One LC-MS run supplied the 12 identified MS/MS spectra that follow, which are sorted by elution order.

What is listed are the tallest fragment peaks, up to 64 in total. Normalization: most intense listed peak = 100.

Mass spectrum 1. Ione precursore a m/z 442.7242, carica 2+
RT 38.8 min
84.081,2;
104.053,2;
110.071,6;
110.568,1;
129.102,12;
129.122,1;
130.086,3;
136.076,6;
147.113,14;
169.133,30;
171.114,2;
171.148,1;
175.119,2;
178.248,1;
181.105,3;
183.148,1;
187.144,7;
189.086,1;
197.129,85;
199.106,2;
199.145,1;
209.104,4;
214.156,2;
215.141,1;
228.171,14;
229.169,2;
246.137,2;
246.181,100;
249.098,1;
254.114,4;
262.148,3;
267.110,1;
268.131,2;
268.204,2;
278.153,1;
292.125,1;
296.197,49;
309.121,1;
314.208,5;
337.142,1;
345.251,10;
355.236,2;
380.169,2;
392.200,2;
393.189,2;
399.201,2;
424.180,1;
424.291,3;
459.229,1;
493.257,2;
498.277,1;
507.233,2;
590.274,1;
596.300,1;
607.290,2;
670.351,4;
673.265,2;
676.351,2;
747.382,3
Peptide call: HAGNLNMK - good
Precursor error: +0.5 ppm; Precursor neutral mass: 883.434 Da
Peak identities: 147.113 -> y1, 129.102 -> y1-H2O, 110.071 -> immonium H, 209.104 -> b2, 130.086 -> y1-NH3, 747.382 -> y7, 181.105 -> a2, 607.290 -> b6, 493.257 -> b5, 676.351 -> y6, 84.081 -> immonium K-NH3, 380.169 -> b4, 392.200 -> y3, 104.053 -> immonium M, 590.274 -> b6-NH3, 278.153 -> y2

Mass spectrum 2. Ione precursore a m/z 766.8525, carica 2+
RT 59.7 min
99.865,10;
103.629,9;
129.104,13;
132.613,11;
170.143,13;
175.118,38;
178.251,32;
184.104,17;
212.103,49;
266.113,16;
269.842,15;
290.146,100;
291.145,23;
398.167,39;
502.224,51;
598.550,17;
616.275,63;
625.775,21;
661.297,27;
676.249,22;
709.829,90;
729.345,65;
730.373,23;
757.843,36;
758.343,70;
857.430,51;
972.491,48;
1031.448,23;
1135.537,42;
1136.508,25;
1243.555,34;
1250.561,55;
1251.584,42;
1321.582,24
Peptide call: NPADYDKINPDDR - firm
Precursor error: +0.1 ppm; Precursor neutral mass: 1531.690 Da
Peak identities: 290.146 -> y2, 709.829 -> y12^2, 758.343 -> parent-NH3^2, 729.345 -> y6, 616.275 -> y5, 1250.561 -> y10, 502.224 -> y4, 857.430 -> y7, 212.103 -> b2, 972.491 -> y8, 1135.537 -> y9, 398.167 -> b4, 175.118 -> y1, 757.843 -> parent-H2O^2, 1243.555 -> b11, 661.297 -> y11^2, 1321.582 -> y11, 676.249 -> b6, 625.775 -> y10^2, 266.113 -> b3-NH3

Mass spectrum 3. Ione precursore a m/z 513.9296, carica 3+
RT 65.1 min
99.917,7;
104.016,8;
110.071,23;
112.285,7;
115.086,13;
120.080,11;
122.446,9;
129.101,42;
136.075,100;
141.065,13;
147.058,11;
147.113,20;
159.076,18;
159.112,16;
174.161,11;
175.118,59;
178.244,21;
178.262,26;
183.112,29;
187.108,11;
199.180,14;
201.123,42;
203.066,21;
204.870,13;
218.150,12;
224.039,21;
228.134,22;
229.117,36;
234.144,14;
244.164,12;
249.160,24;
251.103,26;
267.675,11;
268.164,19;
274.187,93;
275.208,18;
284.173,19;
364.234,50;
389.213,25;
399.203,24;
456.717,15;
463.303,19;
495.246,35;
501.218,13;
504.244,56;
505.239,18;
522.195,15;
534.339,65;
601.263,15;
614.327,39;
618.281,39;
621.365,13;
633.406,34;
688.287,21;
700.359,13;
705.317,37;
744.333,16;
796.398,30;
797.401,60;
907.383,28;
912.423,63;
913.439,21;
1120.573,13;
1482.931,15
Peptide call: LLHVAVSDSNDDVR - firm
Precursor error: -1.2 ppm; Precursor neutral mass: 1538.767 Da
Peak identities: 274.187 -> y2, 534.339 -> b5, 175.118 -> y1, 504.244 -> y4, 364.234 -> b3, 618.281 -> y5, 705.317 -> y6, 633.406 -> b6, 907.383 -> y8, 389.213 -> y3, 110.071 -> immonium H, 688.287 -> y6-NH3, 463.303 -> b4, 601.263 -> y5-NH3, 199.180 -> a2, 267.675 -> b5^2

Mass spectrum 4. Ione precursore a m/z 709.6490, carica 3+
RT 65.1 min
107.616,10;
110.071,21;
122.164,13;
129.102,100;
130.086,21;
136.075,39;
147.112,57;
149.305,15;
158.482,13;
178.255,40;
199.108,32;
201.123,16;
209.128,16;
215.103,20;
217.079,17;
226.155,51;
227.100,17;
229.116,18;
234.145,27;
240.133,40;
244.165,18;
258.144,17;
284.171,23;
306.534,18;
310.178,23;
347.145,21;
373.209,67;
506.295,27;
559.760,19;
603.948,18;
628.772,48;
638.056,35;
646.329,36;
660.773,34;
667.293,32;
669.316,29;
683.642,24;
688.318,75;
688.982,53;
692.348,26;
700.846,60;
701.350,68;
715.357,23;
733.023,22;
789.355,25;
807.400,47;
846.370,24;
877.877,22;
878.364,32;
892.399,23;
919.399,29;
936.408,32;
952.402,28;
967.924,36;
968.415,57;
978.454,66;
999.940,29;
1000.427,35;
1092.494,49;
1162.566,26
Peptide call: KPTAFFDC[+71.0371]HM[+15.9949]M[+15.9949]VENPEK - good
Precursor neutral mass: 2125.925 Da
Peak identities: 129.102 -> y1-H2O, 688.318 -> parent-CH4SO^3, 373.209 -> y3, 147.112 -> y1, 226.155 -> b2, 628.772 -> y10-CH4SO^2, 807.400 -> b7, 967.924 -> y16-CH4SO^2, 660.773 -> y10^2, 999.940 -> y16^2, 715.357 -> y6, 310.178 -> b3-NH3, 877.877 -> b14^2, 130.086 -> y1-NH3, 110.071 -> immonium H, 559.760 -> b9^2, 258.144 -> y2-H2O, 209.128 -> b2-NH3

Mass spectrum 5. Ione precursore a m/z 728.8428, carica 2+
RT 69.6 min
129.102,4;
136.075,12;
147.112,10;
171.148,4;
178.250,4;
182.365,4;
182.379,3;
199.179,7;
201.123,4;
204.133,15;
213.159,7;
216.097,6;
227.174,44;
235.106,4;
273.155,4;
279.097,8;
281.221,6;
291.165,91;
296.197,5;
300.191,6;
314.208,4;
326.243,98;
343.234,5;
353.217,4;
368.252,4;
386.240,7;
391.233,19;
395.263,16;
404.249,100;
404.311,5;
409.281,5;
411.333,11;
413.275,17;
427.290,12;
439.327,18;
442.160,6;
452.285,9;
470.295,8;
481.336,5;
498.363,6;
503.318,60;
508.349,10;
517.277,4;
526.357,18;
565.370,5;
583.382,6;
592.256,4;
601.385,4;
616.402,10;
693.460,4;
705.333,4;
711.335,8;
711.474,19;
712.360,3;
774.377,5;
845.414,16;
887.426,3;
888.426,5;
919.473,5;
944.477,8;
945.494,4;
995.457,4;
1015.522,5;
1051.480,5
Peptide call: YDYAVAEQC[+71.0371]PVK - good
Precursor neutral mass: 1455.671 Da
Peak identities: 845.414 -> y7, 136.075 -> immonium Y, 147.112 -> y1, 279.097 -> b2, 944.477 -> y8, 442.160 -> b3, 343.234 -> y3, 1015.522 -> y9, 774.377 -> y6, 517.277 -> y4, 129.102 -> y1-H2O

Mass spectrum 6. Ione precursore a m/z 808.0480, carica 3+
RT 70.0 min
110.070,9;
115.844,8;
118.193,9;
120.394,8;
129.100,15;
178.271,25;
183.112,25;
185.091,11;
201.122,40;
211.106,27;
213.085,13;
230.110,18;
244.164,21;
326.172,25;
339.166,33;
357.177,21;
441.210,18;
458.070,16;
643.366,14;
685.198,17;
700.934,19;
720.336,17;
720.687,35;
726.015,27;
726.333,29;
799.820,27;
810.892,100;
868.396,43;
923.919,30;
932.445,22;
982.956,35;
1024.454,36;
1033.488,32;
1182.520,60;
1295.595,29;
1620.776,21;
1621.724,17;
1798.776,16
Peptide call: EVQTTQDPLDISASKTEEC[+71.0371]EK - good
Precursor neutral mass: 2421.122 Da
Peak identities: 810.892 -> y14^2, 1182.520 -> y10, 868.396 -> y15^2, 201.122 -> a2, 1024.454 -> y8, 982.956 -> y17^2, 339.166 -> b3-H2O, 1033.488 -> y18^2, 923.919 -> y16-NH3^2, 1295.595 -> y11, 211.106 -> b2-H2O, 326.172 -> int(DPL), 932.445 -> y16^2, 1620.776 -> y14, 357.177 -> b3, 129.100 -> y1-H2O, 213.085 -> int(DP), 185.091 -> int(DP-CO)

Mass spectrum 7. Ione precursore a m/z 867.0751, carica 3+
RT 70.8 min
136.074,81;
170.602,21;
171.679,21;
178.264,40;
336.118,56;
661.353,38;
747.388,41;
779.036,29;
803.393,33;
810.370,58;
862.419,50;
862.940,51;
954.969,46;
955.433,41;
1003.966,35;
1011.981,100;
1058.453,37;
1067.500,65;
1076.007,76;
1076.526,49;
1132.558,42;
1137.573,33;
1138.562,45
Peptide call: DGYLQNNATEGDAEHITPDNLRR - good
Precursor error: -0.9 ppm; Precursor neutral mass: 2598.203 Da
Peak identities: 1011.981 -> y18^2, 136.074 -> immonium Y, 1076.007 -> y19^2, 1067.500 -> y19-NH3^2, 336.118 -> b3, 862.419 -> y15^2, 954.969 -> y17^2, 1132.558 -> y20^2, 747.388 -> y13^2, 661.353 -> y11^2, 803.393 -> y14-NH3^2

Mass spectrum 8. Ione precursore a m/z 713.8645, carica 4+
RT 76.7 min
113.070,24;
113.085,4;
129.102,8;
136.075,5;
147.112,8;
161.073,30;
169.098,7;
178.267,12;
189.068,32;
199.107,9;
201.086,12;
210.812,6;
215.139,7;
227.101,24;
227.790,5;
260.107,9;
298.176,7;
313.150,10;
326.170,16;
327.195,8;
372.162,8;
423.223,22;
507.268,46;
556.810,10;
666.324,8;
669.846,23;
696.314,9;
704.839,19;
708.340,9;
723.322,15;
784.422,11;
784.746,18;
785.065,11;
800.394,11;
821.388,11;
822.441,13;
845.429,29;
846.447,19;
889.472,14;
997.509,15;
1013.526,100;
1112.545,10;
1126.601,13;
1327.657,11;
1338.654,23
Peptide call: GMAELNVQESKVEVPEVPAPTKNEEK - good
Precursor error: +0.5 ppm; Precursor neutral mass: 2851.429 Da
Peak identities: 1013.526 -> y9, 507.268 -> y9^2, 189.068 -> b2, 161.073 -> a2, 845.429 -> y7, 227.101 -> int(PE), 669.846 -> y12^2, 423.223 -> y7^2, 326.170 -> int(EVP), 201.086 -> int(AE), 784.422 -> y21^3, 556.810 -> y10^2, 708.340 -> b13^2, 260.107 -> b3, 199.107 -> int(PT), 129.102 -> y1-H2O, 147.112 -> y1, 169.098 -> int(PA)

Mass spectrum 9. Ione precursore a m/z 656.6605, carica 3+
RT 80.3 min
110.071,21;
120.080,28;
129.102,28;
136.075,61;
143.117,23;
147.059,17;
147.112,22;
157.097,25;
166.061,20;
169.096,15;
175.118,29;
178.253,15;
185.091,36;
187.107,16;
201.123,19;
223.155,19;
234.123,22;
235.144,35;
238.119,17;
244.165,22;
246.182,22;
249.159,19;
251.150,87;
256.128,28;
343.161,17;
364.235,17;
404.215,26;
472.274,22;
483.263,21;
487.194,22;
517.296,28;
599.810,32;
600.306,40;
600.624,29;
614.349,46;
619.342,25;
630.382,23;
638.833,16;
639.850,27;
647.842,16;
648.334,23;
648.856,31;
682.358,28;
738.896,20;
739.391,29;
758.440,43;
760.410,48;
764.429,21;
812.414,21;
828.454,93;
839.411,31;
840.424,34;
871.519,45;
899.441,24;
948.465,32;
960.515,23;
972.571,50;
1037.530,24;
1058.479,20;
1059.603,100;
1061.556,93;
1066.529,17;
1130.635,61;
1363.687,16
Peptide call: AVC[+71.0371]M[+15.9949]LSNTTSIAEAWKR - good
Precursor neutral mass: 1966.960 Da
Peak identities: 1061.556 -> y9, 760.410 -> y6, 175.118 -> y1, 682.358 -> y12^2, 899.441 -> y15^2, 960.515 -> y8, 143.117 -> a2, 472.274 -> y3-NH3, 812.414 -> y14^2, 738.896 -> y13^2, 638.833 -> y11^2, 1363.687 -> y12

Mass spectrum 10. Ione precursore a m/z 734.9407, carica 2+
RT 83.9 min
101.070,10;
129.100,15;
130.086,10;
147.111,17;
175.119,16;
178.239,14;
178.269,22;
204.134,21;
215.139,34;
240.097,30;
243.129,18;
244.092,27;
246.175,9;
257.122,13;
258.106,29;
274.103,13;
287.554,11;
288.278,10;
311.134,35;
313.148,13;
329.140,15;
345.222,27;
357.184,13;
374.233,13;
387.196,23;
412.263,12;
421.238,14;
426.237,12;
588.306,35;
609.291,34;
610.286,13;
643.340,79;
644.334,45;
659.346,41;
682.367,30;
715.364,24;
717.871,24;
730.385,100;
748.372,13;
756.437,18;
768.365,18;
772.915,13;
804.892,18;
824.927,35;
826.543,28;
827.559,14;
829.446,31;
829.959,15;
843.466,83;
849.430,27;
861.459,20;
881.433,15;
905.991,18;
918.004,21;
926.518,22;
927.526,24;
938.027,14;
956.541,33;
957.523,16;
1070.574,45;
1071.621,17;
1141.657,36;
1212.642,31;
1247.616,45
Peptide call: KSLTIGLIPGDGIGK - good
Precursor error: +0.5 ppm; Precursor neutral mass: 1467.867 Da
Peak identities: 643.340 -> y7, 826.543 -> b8, 927.526 -> y10 iso1, 926.518 -> y10, 204.134 -> y2, 756.437 -> y8, 147.111 -> y1, 129.100 -> y1-H2O, 374.233 -> y4, 412.263 -> b4-H2O, 130.086 -> y1-NH3

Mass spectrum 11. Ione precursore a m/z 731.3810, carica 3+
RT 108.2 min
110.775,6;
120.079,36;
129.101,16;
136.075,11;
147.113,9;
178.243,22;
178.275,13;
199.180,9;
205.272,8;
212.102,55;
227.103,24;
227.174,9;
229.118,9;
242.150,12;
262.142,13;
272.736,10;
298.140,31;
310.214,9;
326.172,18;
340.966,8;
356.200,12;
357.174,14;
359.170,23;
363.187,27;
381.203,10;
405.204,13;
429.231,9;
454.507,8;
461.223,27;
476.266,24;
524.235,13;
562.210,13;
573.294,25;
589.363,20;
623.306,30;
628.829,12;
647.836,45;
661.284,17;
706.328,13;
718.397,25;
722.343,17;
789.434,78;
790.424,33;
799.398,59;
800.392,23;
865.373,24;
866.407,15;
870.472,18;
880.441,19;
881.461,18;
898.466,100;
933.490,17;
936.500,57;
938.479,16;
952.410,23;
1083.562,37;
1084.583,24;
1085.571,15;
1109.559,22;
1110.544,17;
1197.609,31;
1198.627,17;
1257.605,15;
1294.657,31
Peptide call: KFPEAPEVPNFFAEILTDK - firm
Precursor error: +0.5 ppm; Precursor neutral mass: 2191.121 Da
Peak identities: 898.466 -> b8, 789.434 -> y7, 799.398 -> b7, 936.500 -> y8, 212.102 -> int(PN), 647.836 -> y11^2, 1083.562 -> y9, 120.079 -> immonium F, 298.140 -> int(PEA), 1197.609 -> y10, 1294.657 -> y11, 623.306 -> int(PEAPEV), 363.187 -> y3, 573.294 -> b5, 718.397 -> y6, 476.266 -> y4, 227.103 -> int(PE), 359.170 -> int(PNF), 1109.559 -> b10, 589.363 -> y5, 880.441 -> b8-H2O, 870.472 -> a8, 326.172 -> int(PEV), 129.101 -> y1-H2O, 524.235 -> int(PEAPE), 262.142 -> y2, 628.829 -> b11^2, 356.200 -> b3-NH3, 199.180 -> int(IL-CO), 227.174 -> int(IL), 147.113 -> y1, 229.118 -> int(EV)

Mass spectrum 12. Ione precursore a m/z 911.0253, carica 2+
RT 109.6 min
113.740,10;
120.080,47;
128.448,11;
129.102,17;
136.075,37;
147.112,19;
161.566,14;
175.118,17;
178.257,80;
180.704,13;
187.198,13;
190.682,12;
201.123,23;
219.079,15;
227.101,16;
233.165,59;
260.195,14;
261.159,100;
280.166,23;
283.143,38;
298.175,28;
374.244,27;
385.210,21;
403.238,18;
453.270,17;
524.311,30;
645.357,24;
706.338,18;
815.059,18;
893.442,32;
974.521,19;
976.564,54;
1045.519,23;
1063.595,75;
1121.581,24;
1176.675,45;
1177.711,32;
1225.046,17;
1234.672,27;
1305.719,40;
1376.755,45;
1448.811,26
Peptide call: FLLAAELSPELITYIK - firm
Precursor error: +1.4 ppm; Precursor neutral mass: 1820.036 Da
Peak identities: 261.159 -> b2, 1063.595 -> y9, 233.165 -> a2, 976.564 -> y8, 120.080 -> immonium F, 1176.675 -> y10, 1376.755 -> y12, 1305.719 -> y11, 136.075 -> immonium Y, 524.311 -> y4, 298.175 -> int(LSP), 374.244 -> b3, 645.357 -> b6, 201.123 -> int(LS), 280.166 -> int(LSP-H2O), 147.112 -> y1, 453.270 -> int(PELI), 129.102 -> y1-H2O, 227.101 -> int(PE), 260.195 -> y2

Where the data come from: Sample details: organism: Saccharomyces cerevisiae. enzyme=trypsin. The technique used to fragment the peptides was HCD.